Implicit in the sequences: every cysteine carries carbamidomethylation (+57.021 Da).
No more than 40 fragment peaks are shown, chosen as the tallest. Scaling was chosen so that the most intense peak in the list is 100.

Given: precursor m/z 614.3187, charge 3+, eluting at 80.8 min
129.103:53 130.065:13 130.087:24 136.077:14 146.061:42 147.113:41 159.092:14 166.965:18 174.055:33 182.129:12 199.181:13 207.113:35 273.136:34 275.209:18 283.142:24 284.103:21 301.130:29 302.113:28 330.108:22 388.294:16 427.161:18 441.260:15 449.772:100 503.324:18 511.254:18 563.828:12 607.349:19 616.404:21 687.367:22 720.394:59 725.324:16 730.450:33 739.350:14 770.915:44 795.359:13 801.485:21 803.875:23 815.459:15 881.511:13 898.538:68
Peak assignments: {"y1 +K": 147.113, "y7": 687.367, "y8 +K": 815.459, "y11^2 +PTI": 563.828, "y12^2 +S": 607.349, "y14^2 +PE": 720.394, "y15^2 +T": 770.915, "b2 +NW": 301.130, "y1-H2O": 129.103, "y1-NH3": 130.087, "b2-NH3": 284.103, "a2": 273.136, "W immonium": 159.092}
Sequences that fit: {"NWTPESPTIKPSPTASK": "highly likely, 90%"}
Chemical formula: C82H129N21O27; Theoretical neutral mass: 1839.9367 Da; Precursor error: -1.3 ppm; Backbone bonds with an ion: 7 of 16; Precursor neutral mass: 1839.934 Da; Specificity: one end was not made by the enzyme

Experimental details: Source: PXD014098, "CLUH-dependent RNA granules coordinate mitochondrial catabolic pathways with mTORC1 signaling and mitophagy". This sample is of Mus musculus origin. The sample: material: primary hepatocytes; genotype: liver-specific Cluh knockout. Enzyme: trypsin. MS instrument: Q Exactive | fragmentation: HCD.